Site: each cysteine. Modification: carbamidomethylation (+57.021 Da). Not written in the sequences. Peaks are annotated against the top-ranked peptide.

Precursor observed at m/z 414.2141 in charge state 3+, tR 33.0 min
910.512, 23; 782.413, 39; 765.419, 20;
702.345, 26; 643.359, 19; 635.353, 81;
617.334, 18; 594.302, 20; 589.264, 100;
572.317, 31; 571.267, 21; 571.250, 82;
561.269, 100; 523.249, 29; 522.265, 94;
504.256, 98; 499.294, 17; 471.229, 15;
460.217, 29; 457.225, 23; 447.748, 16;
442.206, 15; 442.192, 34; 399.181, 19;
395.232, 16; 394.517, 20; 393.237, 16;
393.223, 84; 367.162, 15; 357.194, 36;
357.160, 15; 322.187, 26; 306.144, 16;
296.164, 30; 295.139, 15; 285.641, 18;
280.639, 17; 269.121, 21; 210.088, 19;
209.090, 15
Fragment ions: 322.187 y2 +FR, 393.223 y3 +A, 522.265 y4 +E, 635.353 y5 +L, 782.413 y6 +F, 910.512 y7 +K, 504.256 y4-H2O, 617.334 y5-H2O, 442.192 b4-NH3, 589.264 b5-NH3, 702.345 b6-NH3
Putative IDs: {"QSDKFLEAFR": "secure, 99%"}
Modified residues: none
Theoretical neutral mass: 1239.6248 Da
Precursor error: -3.5 ppm
Explained intensity: 46%
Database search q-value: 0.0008
Precursor neutral mass: 1239.620 Da

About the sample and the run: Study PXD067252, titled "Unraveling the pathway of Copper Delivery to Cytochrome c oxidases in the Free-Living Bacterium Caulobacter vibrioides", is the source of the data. Species: Caulobacter vibrioides NA1000. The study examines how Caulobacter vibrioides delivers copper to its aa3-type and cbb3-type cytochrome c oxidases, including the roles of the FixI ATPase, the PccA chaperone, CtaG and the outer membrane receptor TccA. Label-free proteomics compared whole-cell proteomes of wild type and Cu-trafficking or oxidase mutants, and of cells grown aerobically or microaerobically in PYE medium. Sample conditions: strain: NA1000; material: whole cells. Enzymatic digestion was performed using trypsin. Instrument | timsTOF Pro.